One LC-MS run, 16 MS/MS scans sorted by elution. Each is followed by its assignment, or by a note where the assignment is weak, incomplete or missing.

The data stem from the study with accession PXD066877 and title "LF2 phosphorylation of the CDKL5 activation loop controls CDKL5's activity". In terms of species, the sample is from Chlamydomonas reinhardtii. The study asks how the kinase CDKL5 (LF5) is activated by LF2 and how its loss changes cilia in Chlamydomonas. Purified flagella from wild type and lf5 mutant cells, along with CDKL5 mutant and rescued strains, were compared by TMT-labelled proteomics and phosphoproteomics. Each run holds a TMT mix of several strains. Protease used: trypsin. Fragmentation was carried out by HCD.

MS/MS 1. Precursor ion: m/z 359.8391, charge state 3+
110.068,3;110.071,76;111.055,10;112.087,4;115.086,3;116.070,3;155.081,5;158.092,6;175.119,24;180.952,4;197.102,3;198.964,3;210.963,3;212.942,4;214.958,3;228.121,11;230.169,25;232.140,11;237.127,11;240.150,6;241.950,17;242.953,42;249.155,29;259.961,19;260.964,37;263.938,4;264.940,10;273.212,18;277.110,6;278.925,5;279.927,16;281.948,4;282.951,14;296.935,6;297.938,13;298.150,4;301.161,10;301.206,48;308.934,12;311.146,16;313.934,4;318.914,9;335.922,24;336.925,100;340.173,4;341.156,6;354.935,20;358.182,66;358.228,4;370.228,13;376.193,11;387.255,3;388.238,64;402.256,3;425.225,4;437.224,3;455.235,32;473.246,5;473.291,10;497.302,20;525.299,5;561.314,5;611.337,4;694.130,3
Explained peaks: 175.119: y1; 232.140: y2; 277.110: y5++; 301.206: b1; 388.238: b2; 525.299: b3; 158.092: y1-NH3; 301.161: y3-H3PO4; 358.182: y4-H3PO4; 455.235: y5-H3PO4; 228.121: y5-H3PO4++; 370.228: b2-H2O; 273.212: a1; 497.302: a3; 155.081: int. PG; 110.071: imm(H); 112.087: imm(R-NH3); 230.169: whole tag
Ranked matches: {"[TMT6plex]-ASHPGS[Phospho]GR": "99%"}
Chemical formula: C38[13C]4H70N14[15N]O16P
Monoisotopic mass: 1076.4967 Da
Explained intensity: 46%
Cleavages seen: 5 of 7
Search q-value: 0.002
Organism: Chlamydomonas reinhardtii

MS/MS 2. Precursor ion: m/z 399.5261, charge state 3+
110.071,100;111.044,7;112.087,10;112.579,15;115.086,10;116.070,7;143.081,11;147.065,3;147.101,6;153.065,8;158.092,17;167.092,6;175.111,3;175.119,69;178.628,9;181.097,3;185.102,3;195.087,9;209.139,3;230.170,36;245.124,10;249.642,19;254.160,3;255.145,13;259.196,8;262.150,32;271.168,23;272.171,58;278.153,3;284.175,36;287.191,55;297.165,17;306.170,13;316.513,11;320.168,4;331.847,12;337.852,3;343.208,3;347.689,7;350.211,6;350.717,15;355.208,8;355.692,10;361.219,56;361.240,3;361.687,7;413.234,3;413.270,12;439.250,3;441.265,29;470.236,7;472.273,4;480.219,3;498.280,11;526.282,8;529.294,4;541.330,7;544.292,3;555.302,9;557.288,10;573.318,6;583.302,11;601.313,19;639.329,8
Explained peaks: 175.119: y1; 262.150: y2; 361.219: y3; 498.280: y4; 249.642: y4++; 555.302: y5; 278.153: y5++; 158.092: y1-NH3; 245.124: y2-NH3; 343.208: y3-H2O; 544.292: b4-H3PO4; 601.313: b5-H3PO4; 110.071: imm(H); 112.087: imm(R-NH3); 230.170: whole tag
Ranked matches: {"[TMT6plex]-TSGS[Phospho]GHVSR": "45%", "[TMT6plex]-TS[Phospho]GSGHVSR": "30%", "[TMT6plex]-T[Phospho]SGSGHVSR": "25%"}
The fragments leave the site open.
Organism: Chlamydomonas reinhardtii

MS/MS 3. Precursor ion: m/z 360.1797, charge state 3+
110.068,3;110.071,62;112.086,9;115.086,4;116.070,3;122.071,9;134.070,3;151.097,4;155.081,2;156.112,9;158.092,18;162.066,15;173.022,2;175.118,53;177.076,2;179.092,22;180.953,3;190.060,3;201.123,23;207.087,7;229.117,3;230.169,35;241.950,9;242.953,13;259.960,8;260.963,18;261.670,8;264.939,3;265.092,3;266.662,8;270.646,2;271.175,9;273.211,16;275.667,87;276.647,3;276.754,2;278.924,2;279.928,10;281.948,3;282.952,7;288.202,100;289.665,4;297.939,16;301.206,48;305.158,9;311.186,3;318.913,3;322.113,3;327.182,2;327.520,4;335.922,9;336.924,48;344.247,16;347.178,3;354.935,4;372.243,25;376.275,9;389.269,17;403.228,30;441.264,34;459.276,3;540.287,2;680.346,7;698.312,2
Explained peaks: 175.118: y1; 288.202: y2; 403.228: y3; 540.287: y4; 270.646: y4++; 301.206: b1; 372.243: b2; 158.092: y1-NH3; 271.175: y2-NH3; 305.158: y5-H3PO4++; 680.346: y6-H3PO4; 441.264: b3-H3PO4; 289.665: b4-H3PO4++; 347.178: b5-H3PO4++; 273.211: a1; 344.247: a2; 327.520: precursor-H3PO4+++; 201.123: int. DL-CO; 229.117: int. DL; 110.071: imm(H); 112.086: imm(R-NH3); 230.169: whole tag
Ranked matches: {"[TMT6plex]-AAS[Phospho]HDLR": "99%"}
Chemical formula: C39[13C]4H73N13[15N]O16P
Monoisotopic mass: 1077.5171 Da
Explained intensity: 56%
Cleavages seen: 6 of 6
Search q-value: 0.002
Organism: Chlamydomonas reinhardtii

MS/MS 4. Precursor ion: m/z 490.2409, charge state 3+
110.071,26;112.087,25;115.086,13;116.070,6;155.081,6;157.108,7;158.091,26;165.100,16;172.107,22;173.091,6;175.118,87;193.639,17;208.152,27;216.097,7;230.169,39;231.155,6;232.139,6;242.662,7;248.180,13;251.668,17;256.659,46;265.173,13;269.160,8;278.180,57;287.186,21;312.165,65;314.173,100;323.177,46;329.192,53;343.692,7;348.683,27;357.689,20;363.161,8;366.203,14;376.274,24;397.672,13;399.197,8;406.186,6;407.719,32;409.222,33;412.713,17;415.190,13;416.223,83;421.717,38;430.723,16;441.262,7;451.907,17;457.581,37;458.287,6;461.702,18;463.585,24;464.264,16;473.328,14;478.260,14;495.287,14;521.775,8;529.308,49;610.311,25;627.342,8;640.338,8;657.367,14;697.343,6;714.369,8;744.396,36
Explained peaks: 175.118: y1; 232.139: y2; 329.192: y3; 165.100: y3++; 416.223: y4; 529.308: y5; 657.367: y6; 744.396: y7; 193.639: b1++; 363.161: b4++; 157.108: y1-H2O; 158.091: y1-NH3; 312.165: y3-NH3; 399.197: y4-NH3; 640.338: y6-NH3; 256.659: b3-H3PO4++; 627.342: b4-H3PO4; 314.173: b4-H3PO4++; 714.369: b5-H3PO4; 357.689: b5-H3PO4++; 397.672: b5-H2O++; 421.717: b6-H3PO4++; 461.702: b6-H2O++; 478.260: b7-H3PO4++; 521.775: b8-H3PO4++; 457.581: precursor-H3PO4+++; 155.081: int. PG; 216.097: int. SQ; 112.087: imm(R-NH3); 230.169: whole tag
Ranked matches: {"[TMT6plex]-RGS[Phospho]DSQISPGR": "99%"}
Chemical formula: C53[13C]4H99N19[15N]O23P
Monoisotopic mass: 1467.7034 Da
Explained intensity: 59%
Cleavages seen: 8 of 10
Organism: Chlamydomonas reinhardtii

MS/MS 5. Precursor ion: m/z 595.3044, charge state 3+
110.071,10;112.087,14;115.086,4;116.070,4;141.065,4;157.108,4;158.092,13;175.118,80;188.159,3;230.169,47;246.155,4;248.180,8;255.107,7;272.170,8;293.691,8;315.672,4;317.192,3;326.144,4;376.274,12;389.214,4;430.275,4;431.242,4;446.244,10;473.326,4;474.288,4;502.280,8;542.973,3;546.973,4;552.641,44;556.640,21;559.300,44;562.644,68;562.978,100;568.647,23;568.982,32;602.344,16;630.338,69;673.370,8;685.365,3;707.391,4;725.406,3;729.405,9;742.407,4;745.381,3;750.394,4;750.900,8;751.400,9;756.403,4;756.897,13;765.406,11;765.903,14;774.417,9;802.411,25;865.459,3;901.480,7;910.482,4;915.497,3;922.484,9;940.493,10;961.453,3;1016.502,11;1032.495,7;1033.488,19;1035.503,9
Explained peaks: 175.118: y1; 246.155: y2; 317.192: y3; 430.275: y4; 293.691: y5++; 431.242: b3; 502.280: b4; 559.300: b5; 630.338: b6; 729.405: b7; 157.108: y1-H2O; 158.092: y1-NH3; 685.365: b14-H3PO4++; 756.403: b16-H3PO4++; 474.288: a4; 602.344: a6; 562.644: precursor-H3PO4+++; 112.087: imm(R-NH3); 230.169: whole tag; 562.978: precursor-H3PO4+++ isotope
Ranked matches: {"[TMT6plex]-GSGAGAVGGTSS[Phospho]RLAAR": "40%", "[TMT6plex]-GSGAGAVGGTS[Phospho]SRLAAR": "35%", "[TMT6plex]-GSGAGAVGGT[Phospho]SSRLAAR": "25%"}
The fragments leave the site open.
Organism: Chlamydomonas reinhardtii

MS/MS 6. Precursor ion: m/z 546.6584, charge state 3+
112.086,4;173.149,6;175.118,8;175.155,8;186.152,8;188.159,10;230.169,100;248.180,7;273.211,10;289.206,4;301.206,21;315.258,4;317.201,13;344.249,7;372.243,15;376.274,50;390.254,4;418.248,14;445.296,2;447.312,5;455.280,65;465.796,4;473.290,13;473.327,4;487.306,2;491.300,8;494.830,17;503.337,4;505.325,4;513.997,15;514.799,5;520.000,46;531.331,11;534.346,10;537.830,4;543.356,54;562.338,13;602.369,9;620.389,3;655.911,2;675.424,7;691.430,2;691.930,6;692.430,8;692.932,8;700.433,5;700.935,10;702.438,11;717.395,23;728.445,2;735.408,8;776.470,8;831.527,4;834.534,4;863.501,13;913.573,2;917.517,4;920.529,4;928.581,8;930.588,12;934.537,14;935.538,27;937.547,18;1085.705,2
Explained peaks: 376.274: y1; 447.312: y2; 534.346: y3; 494.830: y5++; 1085.705: y6; 543.356: y6++; 301.206: b1; 372.243: b2; 620.389: y8-H3PO4++; 455.280: b3-H3PO4; 273.211: a1; 344.249: a2; 513.997: precursor-H3PO4+++; 230.169: whole tag
Ranked matches: {"[TMT6plex]-AAT[Phospho]PPK[TMT6plex]SAK[TMT6plex]": "99%"}
Chemical formula: C62[13C]12H128N14[15N]3O21P
Monoisotopic mass: 1636.9522 Da
Explained intensity: 46%
Cleavages seen: 7 of 8
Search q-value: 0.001
Organism: Chlamydomonas reinhardtii

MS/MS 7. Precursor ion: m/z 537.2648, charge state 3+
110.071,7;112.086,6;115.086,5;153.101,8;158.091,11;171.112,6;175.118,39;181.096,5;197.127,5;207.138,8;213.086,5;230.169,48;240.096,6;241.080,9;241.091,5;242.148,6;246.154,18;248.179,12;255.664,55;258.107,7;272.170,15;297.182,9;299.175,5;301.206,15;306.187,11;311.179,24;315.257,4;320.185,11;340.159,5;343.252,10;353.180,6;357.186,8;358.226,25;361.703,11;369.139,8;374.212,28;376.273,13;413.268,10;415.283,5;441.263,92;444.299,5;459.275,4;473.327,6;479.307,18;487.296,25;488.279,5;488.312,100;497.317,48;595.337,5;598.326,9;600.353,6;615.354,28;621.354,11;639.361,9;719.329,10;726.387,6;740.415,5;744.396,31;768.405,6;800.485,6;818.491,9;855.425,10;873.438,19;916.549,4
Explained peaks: 175.118: y1; 246.154: y2; 374.212: y3; 487.296: y4; 615.354: y5; 744.396: y6; 873.438: y7; 301.206: b1; 358.226: b2; 158.091: y1-NH3; 357.186: y3-NH3; 598.326: y5-NH3; 726.387: y6-H2O; 855.425: y7-H2O; 441.263: b3-H3PO4; 639.361: b5-H3PO4; 719.329: b5-H2O; 768.405: b6-H3PO4; 240.096: int. EQ-H2O; 242.148: int. QI; 258.107: int. EQ; 112.086: imm(R-NH3); 230.169: whole tag
Ranked matches: {"[TMT6plex]-AGT[Phospho]PTEEQIQAR": "85%", "[TMT6plex]-AGTPT[Phospho]EEQIQAR": "15%"}
The fragments leave the site open.
Chemical formula: C61[13C]4H110N18[15N]O26P
Monoisotopic mass: 1608.7712 Da
Explained intensity: 48%
Cleavages seen: 9 of 11
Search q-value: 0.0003
Organism: Chlamydomonas reinhardtii

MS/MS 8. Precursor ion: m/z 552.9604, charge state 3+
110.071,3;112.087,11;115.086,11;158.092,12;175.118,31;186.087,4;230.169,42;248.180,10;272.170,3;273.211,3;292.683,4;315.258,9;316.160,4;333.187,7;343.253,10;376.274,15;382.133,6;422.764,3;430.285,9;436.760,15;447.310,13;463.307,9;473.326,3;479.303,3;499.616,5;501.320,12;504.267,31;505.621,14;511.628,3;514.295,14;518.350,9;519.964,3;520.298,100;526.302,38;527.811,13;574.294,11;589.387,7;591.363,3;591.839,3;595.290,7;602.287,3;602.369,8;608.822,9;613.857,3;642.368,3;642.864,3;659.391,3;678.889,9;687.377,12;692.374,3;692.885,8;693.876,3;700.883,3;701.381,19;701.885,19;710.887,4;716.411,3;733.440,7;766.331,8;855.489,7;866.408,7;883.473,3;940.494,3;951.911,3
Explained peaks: 175.118: y1; 333.187: y3; 343.253: b1; 430.285: b2; 501.320: b3; 602.369: b4; 659.391: b5; 716.411: b6; 436.760: b7++; 158.092: y1-NH3; 316.160: y3-NH3; 574.294: y6-H3PO4; 687.377: y7-H3PO4; 608.822: y13-H3PO4++; 855.489: b7-NH3; 527.811: b9-H3PO4++; 613.857: b11-H3PO4++; 642.368: b12-H3PO4++; 692.885: b13-H3PO4++; 315.258: a1; 473.326: a3; 520.298: precursor-H3PO4+++; 112.087: imm(R-NH3); 230.169: whole tag; 642.864: b12-H3PO4++ isotope
Ranked matches: {"[TMT6plex]-LSATGGRLS[Phospho]ATGTR": "85%", "[TMT6plex]-LSATGGRLSAT[Phospho]GTR": "15%"}
The fragments leave the site open.
Chemical formula: C62[13C]4H119N21[15N]O25P
Monoisotopic mass: 1655.8559 Da
Explained intensity: 52%
Cleavages seen: 9 of 13
Organism: Chlamydomonas reinhardtii

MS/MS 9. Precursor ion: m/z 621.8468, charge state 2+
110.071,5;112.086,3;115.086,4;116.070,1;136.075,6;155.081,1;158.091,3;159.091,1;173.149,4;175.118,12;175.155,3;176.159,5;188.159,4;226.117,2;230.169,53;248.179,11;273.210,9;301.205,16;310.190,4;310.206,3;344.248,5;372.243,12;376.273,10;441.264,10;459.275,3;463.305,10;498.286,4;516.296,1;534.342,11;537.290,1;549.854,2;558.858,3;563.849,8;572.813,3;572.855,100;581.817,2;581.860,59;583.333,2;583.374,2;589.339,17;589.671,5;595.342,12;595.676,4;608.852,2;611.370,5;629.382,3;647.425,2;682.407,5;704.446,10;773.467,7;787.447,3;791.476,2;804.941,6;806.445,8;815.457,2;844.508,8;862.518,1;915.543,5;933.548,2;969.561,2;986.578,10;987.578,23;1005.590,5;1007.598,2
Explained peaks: 376.273: y1; 463.305: y2; 534.342: y3; 647.425: y4; 704.446: y5; 301.205: b1; 372.243: b2; 773.467: y6-H3PO4; 844.508: y7-H3PO4; 441.264: b3-H3PO4; 498.286: b4-H3PO4; 611.370: b5-H3PO4; 682.407: b6-H3PO4; 273.210: a1; 344.248: a2; 572.855: precursor-H3PO4++; 230.169: whole tag
Ranked matches: {"[TMT6plex]-AAS[Phospho]GLASK[TMT6plex]": "99%"}
Chemical formula: C45[13C]8H94N11[15N]2O18P
Monoisotopic mass: 1241.6786 Da
Explained intensity: 50%
Cleavages seen: 7 of 7
Organism: Chlamydomonas reinhardtii

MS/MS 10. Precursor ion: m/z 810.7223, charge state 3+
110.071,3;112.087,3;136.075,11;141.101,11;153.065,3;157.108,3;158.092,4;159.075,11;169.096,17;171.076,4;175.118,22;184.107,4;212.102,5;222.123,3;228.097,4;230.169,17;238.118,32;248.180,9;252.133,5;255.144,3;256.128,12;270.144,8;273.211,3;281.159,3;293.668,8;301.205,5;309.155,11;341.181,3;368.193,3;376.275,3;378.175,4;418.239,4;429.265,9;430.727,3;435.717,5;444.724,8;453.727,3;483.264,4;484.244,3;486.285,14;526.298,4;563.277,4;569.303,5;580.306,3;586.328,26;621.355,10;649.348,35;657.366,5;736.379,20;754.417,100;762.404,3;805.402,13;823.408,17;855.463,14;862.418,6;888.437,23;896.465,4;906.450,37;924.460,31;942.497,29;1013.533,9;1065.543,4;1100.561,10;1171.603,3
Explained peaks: 175.118: y1; 418.239: y4; 586.328: y6; 293.668: y6++; 657.366: y7; 754.417: y8; 855.463: y9; 942.497: y10; 1013.533: y11; 1100.561: y12; 1171.603: y13; 301.205: b1; 429.265: b2; 486.285: b3; 649.348: b4; 736.379: b5; 823.408: b6; 924.460: b7; 157.108: y1-H2O; 158.092: y1-NH3; 569.303: y6-NH3; 805.402: b6-H2O; 906.450: b7-H2O; 273.211: a1; 621.355: a4; 896.465: a7; 141.101: int. PA-CO; 159.075: int. AS; 169.096: int. PA; 252.133: int. TPA-H2O; 270.144: int. TPA; 341.181: int. APAT; 112.087: imm(R-NH3); 136.075: imm(Y); 230.169: whole tag
Ranked matches: {"[TMT6plex]-AQGYSSTPAS[Phospho]ASASTPAPATAAR": "75%", "[TMT6plex]-AQGYSST[Phospho]PASASASTPAPATAAR": "20%"}
The fragments leave the site open.
Organism: Chlamydomonas reinhardtii

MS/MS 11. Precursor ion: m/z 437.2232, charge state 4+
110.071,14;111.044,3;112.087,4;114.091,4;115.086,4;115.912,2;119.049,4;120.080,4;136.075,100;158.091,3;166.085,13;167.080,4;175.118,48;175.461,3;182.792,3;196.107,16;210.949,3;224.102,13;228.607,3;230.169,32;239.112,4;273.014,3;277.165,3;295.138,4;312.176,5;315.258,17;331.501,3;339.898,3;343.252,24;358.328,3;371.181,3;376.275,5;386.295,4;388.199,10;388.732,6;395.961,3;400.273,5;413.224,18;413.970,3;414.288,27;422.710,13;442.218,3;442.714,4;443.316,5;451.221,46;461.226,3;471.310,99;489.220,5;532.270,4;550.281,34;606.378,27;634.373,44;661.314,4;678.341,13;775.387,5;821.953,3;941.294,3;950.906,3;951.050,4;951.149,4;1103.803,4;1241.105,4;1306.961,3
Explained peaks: 175.118: y1; 312.176: y2; 413.224: y3; 550.281: y4; 678.341: y5; 775.387: y6; 388.199: y6++; 343.252: b1; 414.288: b2; 471.310: b3; 634.373: b4; 158.091: y1-NH3; 532.270: y4-H2O; 661.314: y5-NH3; 422.710: y7-H3PO4++; 451.221: y8-H3PO4++; 315.258: a1; 386.295: a2; 443.316: a3; 606.378: a4; 239.112: int. HT; 110.071: imm(H); 112.087: imm(R-NH3); 136.075: imm(Y); 230.169: whole tag
Ranked matches: {"[TMT6plex]-LAGYLGS[Phospho]PQHTHR": "99%"}
Chemical formula: C71[13C]4H118N22[15N]O23P
Monoisotopic mass: 1744.8613 Da
Explained intensity: 78%
Cleavages seen: 10 of 12
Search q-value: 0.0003
Organism: Chlamydomonas reinhardtii

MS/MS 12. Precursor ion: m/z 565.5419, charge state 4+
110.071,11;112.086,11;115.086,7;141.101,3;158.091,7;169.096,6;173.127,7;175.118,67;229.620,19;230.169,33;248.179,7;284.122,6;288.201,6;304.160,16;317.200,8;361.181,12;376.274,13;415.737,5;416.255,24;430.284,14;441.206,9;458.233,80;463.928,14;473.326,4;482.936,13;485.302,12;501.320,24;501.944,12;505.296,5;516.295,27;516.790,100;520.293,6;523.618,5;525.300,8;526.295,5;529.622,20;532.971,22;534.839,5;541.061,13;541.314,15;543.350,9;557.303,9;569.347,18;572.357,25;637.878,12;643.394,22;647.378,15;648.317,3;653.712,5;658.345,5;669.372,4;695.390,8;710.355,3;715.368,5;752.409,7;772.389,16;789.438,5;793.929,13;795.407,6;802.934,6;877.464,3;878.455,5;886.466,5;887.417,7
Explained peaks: 175.118: y1; 361.181: y3; 458.233: y4; 229.620: y4++; 557.303: y5; 658.345: y6; 715.368: y7; 772.389: y8; 887.417: y9; 648.317: y19+++; 317.200: b1; 430.284: b2; 501.320: b3; 572.357: b4; 643.394: b5; 485.302: b8++; 534.839: b9++; 158.091: y1-NH3; 441.206: y4-NH3; 710.355: y14-H3PO4++; 795.407: y16-H3PO4++; 569.347: b10-H3PO4++; 637.878: b11-H3PO4++; 695.390: b12-H3PO4++; 752.409: b14-H3PO4++; 802.934: b15-H3PO4++; 473.326: a3; 141.101: int. PA-CO; 169.096: int. PA; 284.122: int. PAD; 110.071: imm(H); 112.086: imm(R-NH3); 230.169: whole tag
Ranked matches: {"[TMT6plex]-SLAAAVARVS[Phospho]HDGGTVPADR": "99%"}
Chemical formula: C89[13C]4H157N29[15N]O33P
Monoisotopic mass: 2258.1371 Da
Explained intensity: 54%
Cleavages seen: 15 of 19
Organism: Chlamydomonas reinhardtii

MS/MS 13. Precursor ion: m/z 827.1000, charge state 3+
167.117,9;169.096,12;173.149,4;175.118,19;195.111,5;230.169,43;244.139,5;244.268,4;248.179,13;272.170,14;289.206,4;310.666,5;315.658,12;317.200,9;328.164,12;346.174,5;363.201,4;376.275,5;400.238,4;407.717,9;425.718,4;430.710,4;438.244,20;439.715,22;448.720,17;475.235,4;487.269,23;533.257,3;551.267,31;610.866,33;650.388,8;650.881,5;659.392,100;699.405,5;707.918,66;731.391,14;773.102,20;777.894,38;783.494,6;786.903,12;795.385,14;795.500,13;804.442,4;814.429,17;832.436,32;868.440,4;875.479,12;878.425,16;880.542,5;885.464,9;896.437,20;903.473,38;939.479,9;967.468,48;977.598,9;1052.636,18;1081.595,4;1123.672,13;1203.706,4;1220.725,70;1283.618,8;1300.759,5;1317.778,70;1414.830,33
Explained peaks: 175.118: y1; 317.200: b1; 551.267: b3; 795.385: b5; 896.437: b6; 967.468: b7; 244.139: y2-H3PO4; 438.244: y4-H3PO4; 795.500: y5-H3PO4; 1052.636: y8-H3PO4; 1123.672: y9-H3PO4; 1220.725: y10-H3PO4; 610.866: y10-H3PO4++; 1317.778: y11-H3PO4; 659.392: y11-H3PO4++; 1414.830: y12-H3PO4; 707.918: y12-H3PO4++; 400.238: b2-CH4SO; 487.269: b3-CH4SO; 533.257: b3-H2O; 731.391: b5-CH4SO; 832.436: b6-CH4SO; 878.425: b6-H2O; 903.473: b7-CH4SO; 289.206: a1; 868.440: a6; 939.479: a7; 167.117: int. PP-CO; 169.096: int. AP; 195.111: int. PP; 328.164: int. PFT-H2O; 346.174: int. PFT; 363.201: int. APPP; 230.169: whole tag
Ranked matches: {"[TMT6plex]-SM[Oxidation]SPFTAPPPAGTVK[TMT6plex]PPS[Phospho]R": "99%"}
Chemical formula: C102[13C]8H178N25[15N]2O33PS
Monoisotopic mass: 2478.2748 Da
Explained intensity: 74%
Cleavages seen: 6 of 18

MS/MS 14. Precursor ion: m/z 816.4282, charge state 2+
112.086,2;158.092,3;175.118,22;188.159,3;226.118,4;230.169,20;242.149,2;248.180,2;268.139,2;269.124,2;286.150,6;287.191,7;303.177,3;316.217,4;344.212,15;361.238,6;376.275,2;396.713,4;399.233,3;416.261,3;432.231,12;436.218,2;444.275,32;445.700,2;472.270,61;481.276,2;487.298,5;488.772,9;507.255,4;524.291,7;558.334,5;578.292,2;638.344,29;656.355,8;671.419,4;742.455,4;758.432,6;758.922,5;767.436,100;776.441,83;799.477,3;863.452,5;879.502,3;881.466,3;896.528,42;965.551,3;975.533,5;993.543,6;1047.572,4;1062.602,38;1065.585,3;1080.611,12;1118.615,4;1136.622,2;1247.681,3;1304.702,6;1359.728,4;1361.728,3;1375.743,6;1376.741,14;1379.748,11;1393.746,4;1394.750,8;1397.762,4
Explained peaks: 175.118: y1; 303.177: y2; 416.261: y3; 487.298: y4; 558.334: y5; 671.419: y6; 742.455: y7; 799.477: y8; 896.528: y9; 287.191: b1; 344.212: b2; 472.270: b3; 158.092: y1-NH3; 286.150: y2-NH3; 399.233: y3-NH3; 879.502: y9-NH3; 965.551: y10-H3PO4; 1062.602: y11-H3PO4; 1247.681: y13-H3PO4; 638.344: b5-H3PO4; 863.452: b8-H3PO4; 1047.572: b10-H3PO4; 1118.615: b11-H3PO4; 316.217: a2; 444.275: a3; 767.436: precursor-H3PO4++; 226.118: int. QP; 242.149: int. LQ; 481.276: int. PGALAA; 112.086: imm(R-NH3); 230.169: whole tag
Ranked matches: {"[TMT6plex]-GGQPS[Phospho]PGALAALQR": "99%"}
Chemical formula: C64[13C]4H116N20[15N]O23P
Monoisotopic mass: 1630.8395 Da
Explained intensity: 63%
Cleavages seen: 12 of 13
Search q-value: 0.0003
Organism: Chlamydomonas reinhardtii

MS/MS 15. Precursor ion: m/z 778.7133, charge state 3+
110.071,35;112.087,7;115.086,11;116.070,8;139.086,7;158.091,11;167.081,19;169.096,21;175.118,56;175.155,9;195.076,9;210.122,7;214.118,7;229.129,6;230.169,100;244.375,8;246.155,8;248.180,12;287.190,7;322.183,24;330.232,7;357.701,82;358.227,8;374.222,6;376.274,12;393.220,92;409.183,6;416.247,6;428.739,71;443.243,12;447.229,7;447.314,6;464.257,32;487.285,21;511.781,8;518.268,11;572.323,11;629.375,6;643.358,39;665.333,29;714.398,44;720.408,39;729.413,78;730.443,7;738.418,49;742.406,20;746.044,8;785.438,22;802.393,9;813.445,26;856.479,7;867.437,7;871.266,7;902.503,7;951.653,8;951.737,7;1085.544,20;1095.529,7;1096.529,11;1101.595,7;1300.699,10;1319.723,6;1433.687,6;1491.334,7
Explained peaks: 175.118: y1; 447.229: y5; 518.268: y6; 665.333: y7; 802.393: y8; 1085.544: y11; 416.247: b1; 487.285: b2; 742.406: b5; 813.445: b6; 158.091: y1-NH3; 746.044: precursor-H3PO4+++; 214.118: int. AAA; 110.071: imm(H); 112.087: imm(R-NH3); 230.169: whole tag
Ranked matches: {"[TMT6plex]-WAPSAAAS[Phospho]PTPSVHFAGASGR": "60%", "[TMT6plex]-WAPSAAASPT[Phospho]PSVHFAGASGR": "35%"}
The fragments leave the site open.
Organism: Chlamydomonas reinhardtii

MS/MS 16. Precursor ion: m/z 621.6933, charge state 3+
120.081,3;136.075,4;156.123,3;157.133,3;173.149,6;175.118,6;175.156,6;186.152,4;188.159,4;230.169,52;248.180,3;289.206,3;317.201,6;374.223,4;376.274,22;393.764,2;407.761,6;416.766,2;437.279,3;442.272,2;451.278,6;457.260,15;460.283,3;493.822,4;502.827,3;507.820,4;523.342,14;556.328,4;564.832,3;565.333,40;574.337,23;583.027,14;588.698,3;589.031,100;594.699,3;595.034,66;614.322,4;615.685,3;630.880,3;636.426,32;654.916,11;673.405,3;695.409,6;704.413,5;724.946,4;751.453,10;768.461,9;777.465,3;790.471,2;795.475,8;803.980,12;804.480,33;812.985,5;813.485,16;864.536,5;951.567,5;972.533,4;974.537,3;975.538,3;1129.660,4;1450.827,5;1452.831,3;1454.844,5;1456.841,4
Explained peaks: 376.274: y1; 523.342: y2; 636.426: y3; 751.453: y4; 864.536: y5; 951.567: y6; 654.916: y7++; 317.201: b1; 374.223: b2; 614.322: b7++; 724.946: y9-H3PO4++; 457.260: b3-H3PO4; 407.761: b4-H3PO4++; 451.278: b5-H3PO4++; 507.820: b6-H3PO4++; 1129.660: b7-H3PO4; 565.333: b7-H3PO4++; 695.409: b9-H3PO4++; 289.206: a1; 589.031: precursor-H3PO4+++; 615.685: precursor-H2O+++; 673.405: int. K[TMT6plex]SLD; 120.081: imm(F); 230.169: whole tag
Ranked matches: {"[TMT6plex]-SGT[Phospho]K[TMT6plex]SLDLFK[TMT6plex]": "99%"}
Chemical formula: C73[13C]12H143N15[15N]3O25P
Monoisotopic mass: 1862.0523 Da
Explained intensity: 55%
Cleavages seen: 9 of 9
Organism: Chlamydomonas reinhardtii